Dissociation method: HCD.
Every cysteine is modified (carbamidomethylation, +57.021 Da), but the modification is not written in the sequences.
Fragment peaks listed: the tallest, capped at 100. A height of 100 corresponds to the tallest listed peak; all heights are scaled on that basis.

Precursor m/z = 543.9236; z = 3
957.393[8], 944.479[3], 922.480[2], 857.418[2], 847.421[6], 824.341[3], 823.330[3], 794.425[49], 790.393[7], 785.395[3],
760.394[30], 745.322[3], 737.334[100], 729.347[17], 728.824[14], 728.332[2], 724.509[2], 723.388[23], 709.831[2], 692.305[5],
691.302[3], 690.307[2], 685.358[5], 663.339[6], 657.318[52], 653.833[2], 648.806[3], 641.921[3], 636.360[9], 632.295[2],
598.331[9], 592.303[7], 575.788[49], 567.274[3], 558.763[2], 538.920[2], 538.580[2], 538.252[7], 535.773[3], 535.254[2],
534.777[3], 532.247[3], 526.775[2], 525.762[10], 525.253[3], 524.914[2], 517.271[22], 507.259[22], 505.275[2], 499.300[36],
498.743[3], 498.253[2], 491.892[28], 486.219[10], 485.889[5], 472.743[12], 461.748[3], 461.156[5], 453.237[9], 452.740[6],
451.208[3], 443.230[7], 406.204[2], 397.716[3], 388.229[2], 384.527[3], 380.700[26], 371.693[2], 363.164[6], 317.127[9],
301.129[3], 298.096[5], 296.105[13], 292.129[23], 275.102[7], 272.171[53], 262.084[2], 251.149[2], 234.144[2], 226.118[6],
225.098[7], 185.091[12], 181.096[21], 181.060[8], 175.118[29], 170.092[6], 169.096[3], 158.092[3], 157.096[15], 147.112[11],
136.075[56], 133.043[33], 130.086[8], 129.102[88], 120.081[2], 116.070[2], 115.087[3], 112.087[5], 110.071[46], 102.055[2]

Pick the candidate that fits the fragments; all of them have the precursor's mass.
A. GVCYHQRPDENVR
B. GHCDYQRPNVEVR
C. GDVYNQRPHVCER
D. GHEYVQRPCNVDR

Answer: A

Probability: 99%
Fragment matches: immonium E (102.055), immonium H (110.071), immonium R-17 (112.087), a2 (129.102), immonium C(cam) (133.043), immonium Y (136.075), b2 (157.096), y1-17 (158.092), y1 (175.118), int. YH (301.129), b3 (317.127), y3 (388.229), y7^2+ (443.230), b7^2+ (451.208), int. CYH (461.156), y11^3+ (491.892), y8-18^2+ (498.253), y8-17^2+ (498.743), y8^2+ (507.259), y4 (517.271), y12^3+ (524.914), y12^3+ 13C (525.253), y9-17^2+ (567.274), y9^2+ (575.788), y5 (632.295), y10-17^2+ (648.806), y10^2+ (657.318), y11-17^2+ (728.824), y6 (729.347), y11^2+ (737.334)